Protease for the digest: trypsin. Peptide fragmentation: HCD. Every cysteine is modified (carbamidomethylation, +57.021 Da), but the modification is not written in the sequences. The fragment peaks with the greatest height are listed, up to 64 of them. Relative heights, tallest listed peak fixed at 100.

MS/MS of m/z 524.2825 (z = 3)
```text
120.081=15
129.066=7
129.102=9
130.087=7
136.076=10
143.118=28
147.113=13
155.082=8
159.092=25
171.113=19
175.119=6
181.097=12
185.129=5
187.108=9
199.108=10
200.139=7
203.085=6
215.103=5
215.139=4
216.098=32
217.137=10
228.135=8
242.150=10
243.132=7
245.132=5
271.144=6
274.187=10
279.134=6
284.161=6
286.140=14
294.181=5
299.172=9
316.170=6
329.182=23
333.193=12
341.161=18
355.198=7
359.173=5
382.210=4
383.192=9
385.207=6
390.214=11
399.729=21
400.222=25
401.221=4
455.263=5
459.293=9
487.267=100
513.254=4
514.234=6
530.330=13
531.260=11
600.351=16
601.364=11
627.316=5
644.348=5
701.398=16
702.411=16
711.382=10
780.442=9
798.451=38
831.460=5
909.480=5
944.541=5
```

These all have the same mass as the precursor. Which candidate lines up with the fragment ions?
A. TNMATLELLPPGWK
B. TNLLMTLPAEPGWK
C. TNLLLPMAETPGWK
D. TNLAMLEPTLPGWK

Answer: D (TNLAMLEPTLPGWK).

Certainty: near certain, 99%
Annotated peaks:
ion	m/z
y4	487.267
y7	798.451
b2	216.098
b4	400.222
W immonium	159.092
b3	329.182
y7^2	399.729
int PGW	341.161
y5	600.351
y6	701.398
y1	147.113
y2	333.193
int PT-H2O	181.097
y3	390.214
b5	531.260
int PT	199.108
int ML-CO	217.137
b4-NH3	383.192
y1-H2O	129.102
y7-H2O	780.442
int NLA	299.172
int NL	228.135
int PG	155.082
int LE	243.132
y1-NH3	130.087
int NL-CO	200.139
int AM	203.085
b5-NH3	514.234
int LAM	316.170
int ML	245.132
b6-NH3	627.316
int LA	185.129
b6	644.348
y8-H2O	909.480
b5-H2O	513.254
b4-H2O	382.210
int TL	215.139
Likely also present: GLDVIQLETAAGAAIK, 3+, precursor 523.97. Ions: b2 171.113, b3 286.140, b4 385.207, y5 459.293, y6 530.330, y7 601.364, y8 702.411, y9 831.460, y10 944.541